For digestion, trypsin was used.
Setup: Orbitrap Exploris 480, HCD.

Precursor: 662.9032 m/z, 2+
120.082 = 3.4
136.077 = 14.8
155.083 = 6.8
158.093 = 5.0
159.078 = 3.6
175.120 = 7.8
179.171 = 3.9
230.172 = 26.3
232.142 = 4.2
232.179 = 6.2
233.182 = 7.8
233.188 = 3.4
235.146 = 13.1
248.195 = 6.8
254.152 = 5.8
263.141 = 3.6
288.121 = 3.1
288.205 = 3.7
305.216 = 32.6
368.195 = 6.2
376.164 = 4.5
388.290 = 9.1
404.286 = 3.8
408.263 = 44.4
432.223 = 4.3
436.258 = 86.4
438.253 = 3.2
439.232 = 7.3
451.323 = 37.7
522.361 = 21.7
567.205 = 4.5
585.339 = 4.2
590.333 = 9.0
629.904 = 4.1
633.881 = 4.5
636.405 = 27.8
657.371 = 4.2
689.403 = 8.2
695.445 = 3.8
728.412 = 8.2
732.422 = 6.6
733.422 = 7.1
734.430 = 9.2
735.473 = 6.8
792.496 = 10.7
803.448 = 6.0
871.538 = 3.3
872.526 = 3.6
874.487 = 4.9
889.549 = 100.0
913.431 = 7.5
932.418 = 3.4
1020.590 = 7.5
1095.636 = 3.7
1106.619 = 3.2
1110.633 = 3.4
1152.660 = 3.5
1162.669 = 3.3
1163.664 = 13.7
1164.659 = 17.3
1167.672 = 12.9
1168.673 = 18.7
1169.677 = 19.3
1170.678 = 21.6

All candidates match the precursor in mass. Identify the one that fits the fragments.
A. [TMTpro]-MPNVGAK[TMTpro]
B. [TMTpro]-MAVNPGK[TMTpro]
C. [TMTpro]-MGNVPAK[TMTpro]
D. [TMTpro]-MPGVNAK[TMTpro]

Best fit: D
b and y ions matched: 7 for A, 4 for B, 6 for C and 11 for D.

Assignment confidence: secure
Labelled peaks: 155.083 -> int PG | 254.152 -> int PGV | 305.216 -> intact tag | 368.195 -> int PGVN | 408.263 -> a1 | 436.258 -> b1 | 439.232 -> int PGVNA | 451.323 -> y1 | 522.361 -> y2 | 590.333 -> b3 | 636.405 -> y3 | 689.403 -> b4 | 735.473 -> y4 | 792.496 -> y5 | 803.448 -> b5 | 872.526 -> y6-NH3 | 874.487 -> b6 | 889.549 -> y6